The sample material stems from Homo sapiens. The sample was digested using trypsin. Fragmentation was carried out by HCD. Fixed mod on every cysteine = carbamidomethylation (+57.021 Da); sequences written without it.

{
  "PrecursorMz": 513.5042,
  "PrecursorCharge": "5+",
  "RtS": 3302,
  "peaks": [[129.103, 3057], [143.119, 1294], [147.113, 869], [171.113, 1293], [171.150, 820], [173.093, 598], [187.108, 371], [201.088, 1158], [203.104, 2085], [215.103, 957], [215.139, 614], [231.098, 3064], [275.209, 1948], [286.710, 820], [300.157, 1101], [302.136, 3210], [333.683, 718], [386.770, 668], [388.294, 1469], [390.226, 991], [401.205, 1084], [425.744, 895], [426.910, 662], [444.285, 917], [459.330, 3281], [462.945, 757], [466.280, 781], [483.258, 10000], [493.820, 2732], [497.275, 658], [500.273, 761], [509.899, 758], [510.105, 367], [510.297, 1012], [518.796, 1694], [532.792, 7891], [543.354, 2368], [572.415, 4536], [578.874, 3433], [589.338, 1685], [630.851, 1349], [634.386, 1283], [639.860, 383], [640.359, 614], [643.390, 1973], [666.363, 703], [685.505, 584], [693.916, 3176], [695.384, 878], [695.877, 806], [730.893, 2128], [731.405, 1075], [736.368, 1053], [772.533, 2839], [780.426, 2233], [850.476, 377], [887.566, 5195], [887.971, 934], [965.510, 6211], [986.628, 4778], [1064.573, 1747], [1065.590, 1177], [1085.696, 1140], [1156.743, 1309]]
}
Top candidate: TKVHAELADVLTEAVVDSILAIKK [0.99]
PTMs: none | Formula: C115H199N29O36 | Calculated monoisotopic mass: 2562.4633 Da | Mass error: +8.3 ppm | Intensity explained: 91% | Backbone bonds with an ion: 19 of 23 | From protein: T-complex protein 1 subunit zeta (CCT6A, P40227)
Labelled peaks:
m/z 483.258: b9++
m/z 532.792: b10++
m/z 965.510: b9
m/z 887.566: y8
m/z 986.628: y9
m/z 572.415: y5
m/z 578.874: y11++
m/z 459.330: y4
m/z 302.136: internal TEA
m/z 693.916: y13++
m/z 231.098: internal TE
m/z 129.103: y1-H2O
m/z 772.533: y7
m/z 493.820: y9++
m/z 543.354: y10++
m/z 780.426: b15-H2O++
m/z 730.893: b14-H2O++
m/z 203.104: internal TE-CO
m/z 643.390: y12++
m/z 275.209: y2
m/z 1064.573: b10
m/z 589.338: b11++
m/z 388.294: y3
m/z 630.851: b12-H2O++
m/z 1156.743: y11
m/z 143.119: internal AV-CO
m/z 171.113: internal AV
m/z 634.386: y12-H2O++
m/z 201.088: internal AE
m/z 1085.696: y10
m/z 300.157: internal LAD
m/z 401.205: internal TEAV
m/z 390.226: b7++
m/z 215.103: internal DV
m/z 887.971: b17-NH3++
m/z 444.285: y8++
m/z 425.744: b8++
m/z 695.384: b13-H2O++
m/z 147.113: y1
m/z 286.710: y5++
m/z 466.280: b4
m/z 509.899: p-H2O^5
m/z 462.945: y13+++
m/z 333.683: b6++
m/z 666.363: b6
m/z 386.770: y7++
m/z 426.910: b12+++
m/z 215.139: internal LT
m/z 173.093: internal AE-CO
m/z 685.505: y6
m/z 639.860: b12++
m/z 850.476: b8
m/z 187.108: internal DV-CO